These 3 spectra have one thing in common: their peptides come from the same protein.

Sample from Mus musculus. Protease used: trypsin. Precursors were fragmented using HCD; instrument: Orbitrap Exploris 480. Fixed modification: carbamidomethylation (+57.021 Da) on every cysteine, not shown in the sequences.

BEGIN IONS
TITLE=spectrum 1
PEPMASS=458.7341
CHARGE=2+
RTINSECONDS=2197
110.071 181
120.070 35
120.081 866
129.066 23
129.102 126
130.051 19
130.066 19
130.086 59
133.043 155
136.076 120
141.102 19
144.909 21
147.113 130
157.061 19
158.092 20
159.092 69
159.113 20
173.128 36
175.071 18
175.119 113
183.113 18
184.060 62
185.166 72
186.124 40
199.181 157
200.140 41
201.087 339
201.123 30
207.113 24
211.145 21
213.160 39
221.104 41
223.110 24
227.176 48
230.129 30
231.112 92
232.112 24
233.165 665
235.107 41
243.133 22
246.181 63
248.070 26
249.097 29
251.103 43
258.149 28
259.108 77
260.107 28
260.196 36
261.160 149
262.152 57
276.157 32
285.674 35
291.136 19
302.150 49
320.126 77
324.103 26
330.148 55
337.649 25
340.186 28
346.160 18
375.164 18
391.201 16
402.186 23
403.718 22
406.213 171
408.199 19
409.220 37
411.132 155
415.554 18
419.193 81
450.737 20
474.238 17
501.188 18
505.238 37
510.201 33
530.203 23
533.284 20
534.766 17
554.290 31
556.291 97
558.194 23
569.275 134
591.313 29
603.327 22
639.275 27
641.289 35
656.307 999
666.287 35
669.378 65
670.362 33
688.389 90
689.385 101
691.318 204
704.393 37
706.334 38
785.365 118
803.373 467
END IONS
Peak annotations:
147.113 → y1
246.181 → y2
406.213 → y3
569.275 → y4
656.307 → y5
803.373 → y6
261.160 → b2
129.102 → y1-H2O
130.086 → y1-NH3
639.275 → y5-NH3
785.365 → y6-H2O
233.165 → a2
207.113 → FS-CO internal
223.110 → SY-CO internal
232.112 → CV-CO internal
235.107 → FS internal
251.103 → SY internal
260.107 → CV internal
324.103 → YC internal
411.132 → SYC internal
510.201 → SYCV internal
120.081 → immonium F
133.043 → immonium C(cam)
136.076 → immonium Y
First choice: LFSYCVK (confidence 0.99)

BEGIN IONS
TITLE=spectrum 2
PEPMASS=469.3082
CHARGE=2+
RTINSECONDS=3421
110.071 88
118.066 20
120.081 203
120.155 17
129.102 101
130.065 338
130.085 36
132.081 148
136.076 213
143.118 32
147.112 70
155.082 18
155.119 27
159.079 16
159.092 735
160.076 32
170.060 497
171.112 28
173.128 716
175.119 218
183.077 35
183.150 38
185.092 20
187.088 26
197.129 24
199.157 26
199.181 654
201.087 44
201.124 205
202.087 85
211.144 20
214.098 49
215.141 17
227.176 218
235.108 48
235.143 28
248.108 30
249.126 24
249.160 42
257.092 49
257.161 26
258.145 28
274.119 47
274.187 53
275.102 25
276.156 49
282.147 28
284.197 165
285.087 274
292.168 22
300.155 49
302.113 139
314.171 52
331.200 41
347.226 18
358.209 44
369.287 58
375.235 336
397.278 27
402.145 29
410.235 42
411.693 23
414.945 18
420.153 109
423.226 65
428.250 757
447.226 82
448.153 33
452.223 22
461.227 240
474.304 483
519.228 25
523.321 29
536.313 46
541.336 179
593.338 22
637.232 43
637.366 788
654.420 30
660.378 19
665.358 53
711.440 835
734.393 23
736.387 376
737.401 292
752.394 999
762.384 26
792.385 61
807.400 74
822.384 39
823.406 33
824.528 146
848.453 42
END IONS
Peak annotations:
147.112 → y1
331.200 → y3
428.250 → y4
541.336 → y5
654.420 → y6
711.440 → y7
824.528 → y8
227.176 → b2
284.197 → b3
397.278 → b4
129.102 → y1-H2O
130.085 → y1-NH3
314.171 → y3-NH3
410.235 → y4-H2O
523.321 → y5-H2O
199.181 → a2
369.287 → a4
282.147 → PPS internal
First choice: ILGILPPSK (confidence 0.99)

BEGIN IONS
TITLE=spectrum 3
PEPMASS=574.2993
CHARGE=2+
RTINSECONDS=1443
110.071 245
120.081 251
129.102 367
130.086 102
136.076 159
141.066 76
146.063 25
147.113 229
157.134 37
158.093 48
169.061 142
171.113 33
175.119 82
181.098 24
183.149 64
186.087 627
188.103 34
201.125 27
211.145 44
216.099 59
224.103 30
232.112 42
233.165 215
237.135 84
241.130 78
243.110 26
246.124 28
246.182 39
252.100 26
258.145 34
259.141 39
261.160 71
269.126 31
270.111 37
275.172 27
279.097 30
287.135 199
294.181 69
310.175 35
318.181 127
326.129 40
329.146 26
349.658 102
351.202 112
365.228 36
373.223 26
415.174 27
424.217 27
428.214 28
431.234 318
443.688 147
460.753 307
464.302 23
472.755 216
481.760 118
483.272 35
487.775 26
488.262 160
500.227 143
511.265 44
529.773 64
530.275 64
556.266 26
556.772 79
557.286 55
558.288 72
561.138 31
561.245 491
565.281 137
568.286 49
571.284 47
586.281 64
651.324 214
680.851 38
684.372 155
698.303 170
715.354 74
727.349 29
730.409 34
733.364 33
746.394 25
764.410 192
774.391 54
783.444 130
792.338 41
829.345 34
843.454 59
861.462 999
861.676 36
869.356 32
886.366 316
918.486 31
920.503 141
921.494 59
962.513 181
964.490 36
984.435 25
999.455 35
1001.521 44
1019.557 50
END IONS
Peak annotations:
147.113 → y1
294.181 → y2
351.202 → y3
488.262 → y4
651.324 → y5
764.410 → y6
861.462 → y7
431.234 → y7²⁺
962.513 → y8
481.760 → y8²⁺
186.087 → b2
287.135 → b3
129.102 → y1-H2O
130.086 → y1-NH3
472.755 → y8-H2O²⁺
529.773 → y9-H2O²⁺
169.061 → b2-NH3
269.126 → b3-H2O
270.111 → b3-NH3
158.093 → a2
259.141 → a3
183.149 → PL-CO internal
188.103 → NT-CO internal
211.145 → PL internal
216.099 → NT internal
511.265 → PLYH internal
568.286 → PLYHG internal
715.354 → PLYHGF internal
110.071 → immonium H
120.081 → immonium F
136.076 → immonium Y
530.275 → y9-H2O²⁺ iso1
First choice: ANTPLYHGFK (confidence 0.99)
Likely also present: FLGMHPCER [z=2] - y1 175.119, b2 261.160, b3 318.181, y4 561.245, b5 586.281, y5 698.303, y6 829.345, y7 886.366, y8 999.455

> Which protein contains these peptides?
E3 ubiquitin-protein ligase UBR4 (Ubr4, A2AN08).